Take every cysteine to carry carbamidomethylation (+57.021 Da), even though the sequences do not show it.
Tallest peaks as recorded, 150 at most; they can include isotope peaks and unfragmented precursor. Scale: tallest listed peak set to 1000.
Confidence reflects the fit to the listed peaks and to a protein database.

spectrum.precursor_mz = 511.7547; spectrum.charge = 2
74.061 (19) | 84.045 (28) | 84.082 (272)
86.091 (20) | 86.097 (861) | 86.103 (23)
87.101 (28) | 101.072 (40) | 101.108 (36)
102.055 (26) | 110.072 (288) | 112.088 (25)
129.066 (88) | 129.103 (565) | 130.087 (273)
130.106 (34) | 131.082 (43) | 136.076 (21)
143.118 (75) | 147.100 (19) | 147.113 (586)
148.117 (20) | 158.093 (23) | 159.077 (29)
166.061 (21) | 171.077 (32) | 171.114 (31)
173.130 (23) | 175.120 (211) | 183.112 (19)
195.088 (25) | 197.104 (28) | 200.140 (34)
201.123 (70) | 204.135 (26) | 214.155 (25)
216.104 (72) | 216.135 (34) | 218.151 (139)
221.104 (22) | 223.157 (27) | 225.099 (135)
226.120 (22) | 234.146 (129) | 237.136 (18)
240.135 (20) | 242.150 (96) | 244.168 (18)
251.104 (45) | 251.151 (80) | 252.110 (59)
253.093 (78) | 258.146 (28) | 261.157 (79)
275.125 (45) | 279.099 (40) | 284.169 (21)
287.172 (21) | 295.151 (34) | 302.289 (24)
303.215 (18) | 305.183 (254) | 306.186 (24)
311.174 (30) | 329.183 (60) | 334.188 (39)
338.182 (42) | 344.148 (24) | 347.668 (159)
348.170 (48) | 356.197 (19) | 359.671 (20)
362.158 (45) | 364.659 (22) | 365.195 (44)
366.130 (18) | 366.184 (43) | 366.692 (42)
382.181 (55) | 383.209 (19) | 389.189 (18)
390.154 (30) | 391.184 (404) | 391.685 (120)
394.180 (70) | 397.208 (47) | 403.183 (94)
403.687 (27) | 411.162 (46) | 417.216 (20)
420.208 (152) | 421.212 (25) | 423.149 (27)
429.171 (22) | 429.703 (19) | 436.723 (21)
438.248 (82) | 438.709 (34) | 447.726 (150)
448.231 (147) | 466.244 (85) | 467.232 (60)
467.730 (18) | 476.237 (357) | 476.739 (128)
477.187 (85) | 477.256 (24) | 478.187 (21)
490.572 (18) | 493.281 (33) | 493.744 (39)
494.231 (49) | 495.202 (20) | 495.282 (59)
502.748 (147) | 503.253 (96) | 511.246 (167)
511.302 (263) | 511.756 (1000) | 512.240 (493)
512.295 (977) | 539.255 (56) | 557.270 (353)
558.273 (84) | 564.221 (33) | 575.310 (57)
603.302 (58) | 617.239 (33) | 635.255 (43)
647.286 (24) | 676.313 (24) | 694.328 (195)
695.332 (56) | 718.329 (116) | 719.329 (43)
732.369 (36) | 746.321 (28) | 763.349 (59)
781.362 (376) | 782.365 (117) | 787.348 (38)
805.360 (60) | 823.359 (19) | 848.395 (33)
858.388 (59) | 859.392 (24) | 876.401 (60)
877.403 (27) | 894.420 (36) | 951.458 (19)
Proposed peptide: AGISHHDSAK (secure)
Formula: C42H67N15O15; Intensity explained: 70%; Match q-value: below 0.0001; Source protein: Mercuric reductase A (Esi_0098_0083, D7G9I3); Location: 9-18; Measured neutral mass: 1021.495 Da; Order not fixed by the main ion series: none
Peak identities: 147.113 y1+, 218.151 y2+, 305.183 y3+, 420.208 y4+, 557.270 y5+, 694.328 y6+, 347.668 y6++, 781.362 y7+, 391.184 y7++, 447.726 y8++, 476.237 y9++, 129.066 b2+, 242.150 b3+, 329.183 b4+, 466.244 b5+, 603.302 b6+, 718.329 b7+, 359.671 b7++, 805.360 b8+, 403.183 b8++, 876.401 b9+, 129.103 y1-H2O+, 130.087 y1-NH3+, 200.140 y2-H2O+, 201.123 y2-NH3+, 287.172 y3-H2O+, 539.255 y5-H2O+, 676.313 y6-H2O+, 763.349 y7-H2O+, 382.181 y7-H2O++, 467.232 y9-H2O++, 311.174 b4-H2O+, 787.348 b8-H2O+, 394.180 b8-H2O++, 858.388 b9-H2O+, 101.072 a2+, 214.155 a3+, 438.248 a5+, 575.310 a6+, 502.748 precursor-H2O++, 511.756 precursor++, 131.082 internal-SA-CO, 143.118 internal-GI-CO, 159.077 internal-SA, 171.114 internal-GI, 197.104 internal-SH-CO, 225.099 internal-SH, 240.135 internal-GIS-H2O, 253.093 internal-HD, 258.146 internal-GIS, 275.125 internal-HH, 338.182 internal-ISH, 344.148 internal-SHH-H2O, 362.158 internal-SHH, 390.154 internal-HHD, 411.162 internal-HDSA, 477.187 internal-SHHD, 84.082 immonium K-NH3, 86.097 immonium L/I, 101.108 immonium K, 110.072 immonium H, 87.101 immonium L/I 13C, 130.106 y1-H2O+ 13C, 148.117 y1+ 13C, 306.186 y3+ 13C, 348.170 y6++ 13C, 391.685 y7++ 13C, 403.687 b8++ 13C, 421.212 y4+ 13C, 448.231 y8++ 13C, 467.730 y9-H2O++ 13C, 476.739 y9++ 13C, 478.187 internal-SHHD 13C, 503.253 precursor-H2O++ 13C, 558.273 y5+ 13C, 695.332 y6+ 13C, 719.329 b7+ 13C, 782.365 y7+ 13C, 859.392 b9-H2O+ 13C, 877.403 b9+ 13C

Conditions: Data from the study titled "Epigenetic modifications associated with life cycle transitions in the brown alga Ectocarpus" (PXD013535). This one is from Ectocarpus siliculosus. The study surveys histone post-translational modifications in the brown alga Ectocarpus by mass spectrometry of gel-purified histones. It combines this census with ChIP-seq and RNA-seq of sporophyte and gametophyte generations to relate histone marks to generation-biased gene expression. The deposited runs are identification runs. Conditions of this sample: strain: Ec32; material: histones from isolated nuclei; extract: acid-extracted histones, SDS-PAGE gel band, protease digest. Digestion: trypsin. These are HCD spectra acquired on Q Exactive HF-X.